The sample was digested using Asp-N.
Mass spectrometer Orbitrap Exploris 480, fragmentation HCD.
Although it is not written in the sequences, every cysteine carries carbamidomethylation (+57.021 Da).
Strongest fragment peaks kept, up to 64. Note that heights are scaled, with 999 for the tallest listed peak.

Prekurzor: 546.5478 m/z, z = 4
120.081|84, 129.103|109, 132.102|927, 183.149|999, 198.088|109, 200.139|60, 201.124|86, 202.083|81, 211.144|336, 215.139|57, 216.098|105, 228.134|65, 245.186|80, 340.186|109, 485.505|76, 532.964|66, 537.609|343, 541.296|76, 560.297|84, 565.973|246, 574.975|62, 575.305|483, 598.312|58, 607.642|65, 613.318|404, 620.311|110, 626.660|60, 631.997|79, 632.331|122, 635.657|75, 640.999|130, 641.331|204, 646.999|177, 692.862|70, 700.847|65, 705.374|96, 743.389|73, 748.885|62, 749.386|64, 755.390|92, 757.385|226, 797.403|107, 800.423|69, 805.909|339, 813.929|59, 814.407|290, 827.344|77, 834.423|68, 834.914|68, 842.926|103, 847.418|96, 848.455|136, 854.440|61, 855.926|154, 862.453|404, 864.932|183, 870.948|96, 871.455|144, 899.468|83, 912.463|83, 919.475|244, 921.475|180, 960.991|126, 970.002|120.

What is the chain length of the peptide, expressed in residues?
19 residues.

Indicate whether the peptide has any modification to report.
No, there is none to report.

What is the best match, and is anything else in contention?
PIENEEDRKKAVSNINTLL
Estimated confidence: 99%

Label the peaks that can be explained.
132.102 = y1, 245.186 = y2, 211.144 = b2, 340.186 = b3, 827.344 = b7, 705.374 = b12^2, 748.885 = b13^2, 805.909 = b14^2, 537.609 = b14^3, 862.453 = b15^2, 575.305 = b15^3, 919.475 = b16^2, 613.318 = b16^3, 970.002 = b17^2, 646.999 = b17^3, 797.403 = b14-NH3^2, 960.991 = b17-H2O^2, 183.149 = a2, 198.088 = internal NT-H2O, 200.139 = internal KA, 202.083 = internal SN, 215.139 = internal TL, 216.098 = internal NT, 228.134 = internal NI, 749.386 = b13^2+i

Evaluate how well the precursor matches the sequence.
A theoretical m/z of 546.5471 puts the error at +1.3 ppm.

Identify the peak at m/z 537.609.
The ion b14^3 gives the peak at m/z 537.609; it corresponds to the first 14 residues (PIENEEDRKKAVSN), charge 3+.

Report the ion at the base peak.
m/z 183.149: a2, the first 2 residues (PI), charge 1+, minus CO.

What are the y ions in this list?
y1 and y2.